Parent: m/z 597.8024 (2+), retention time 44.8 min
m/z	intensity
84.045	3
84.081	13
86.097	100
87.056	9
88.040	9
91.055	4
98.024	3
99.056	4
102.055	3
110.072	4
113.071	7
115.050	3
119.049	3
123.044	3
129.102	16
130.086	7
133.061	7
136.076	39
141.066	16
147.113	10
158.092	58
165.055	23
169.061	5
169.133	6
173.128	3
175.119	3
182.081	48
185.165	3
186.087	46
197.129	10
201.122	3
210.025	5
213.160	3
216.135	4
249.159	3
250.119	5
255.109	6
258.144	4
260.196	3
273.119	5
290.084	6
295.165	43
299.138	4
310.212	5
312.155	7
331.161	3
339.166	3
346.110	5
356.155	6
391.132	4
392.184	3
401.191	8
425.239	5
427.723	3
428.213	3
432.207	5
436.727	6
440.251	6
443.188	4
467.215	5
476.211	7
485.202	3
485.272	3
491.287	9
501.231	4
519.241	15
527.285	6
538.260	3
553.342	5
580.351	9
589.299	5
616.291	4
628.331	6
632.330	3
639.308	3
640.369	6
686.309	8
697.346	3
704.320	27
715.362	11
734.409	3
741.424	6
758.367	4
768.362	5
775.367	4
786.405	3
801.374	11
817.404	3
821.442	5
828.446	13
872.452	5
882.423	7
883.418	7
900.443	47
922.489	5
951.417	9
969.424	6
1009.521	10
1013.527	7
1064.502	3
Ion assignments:
182.081: y1 +Y
295.165: y2 +L
491.287: y4 +PV
734.409: y6 +KD
821.442: y7 +S
922.489: y8 +T
1009.521: y9 +S
186.087: b2 +NA
273.119: b3 +S
589.299: b6 +TSK
704.320: b7 +D
801.374: b8 +P
401.191: b8++
900.443: b9 +V
1013.527: b10 +L
169.061: b2-NH3
255.109: b3-H2O
356.155: b4-H2O
443.188: b5-H2O
686.309: b7-H2O
392.184: b8-H2O++
883.418: b9-NH3
87.056: a1
158.092: a2
872.452: a9
169.133: internal PV-CO
185.165: internal VL-CO
197.129: internal PV
213.160: internal VL
216.135: internal SK
310.212: internal PVL
312.155: internal DPV
331.161: internal SKD
425.239: internal DPVL
428.213: internal SKDP
432.207: internal TSKD
440.251: internal KDPV
84.081: Imm-K-NH3
86.097: Imm-L/I
88.040: Imm-D
136.076: Imm-Y
Leading candidate: NASTSKDPVLY
Estimated probability: 0.99
Runners-up: nothing close
Mass error: -2.1 ppm
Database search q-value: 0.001
Protein match: Probable periplasmic serine endoprotease DegP-like (htrA, D8DWJ3)
Location: 462-472
Specificity: one end was not made by the enzyme

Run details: Sample from Segatella baroniae B14. Experimental condition: strain: B14; material: cells; medium: M2-B. Proteolysis was carried out with trypsin. Fragment spectra were generated by HCD and measured on Q Exactive HF.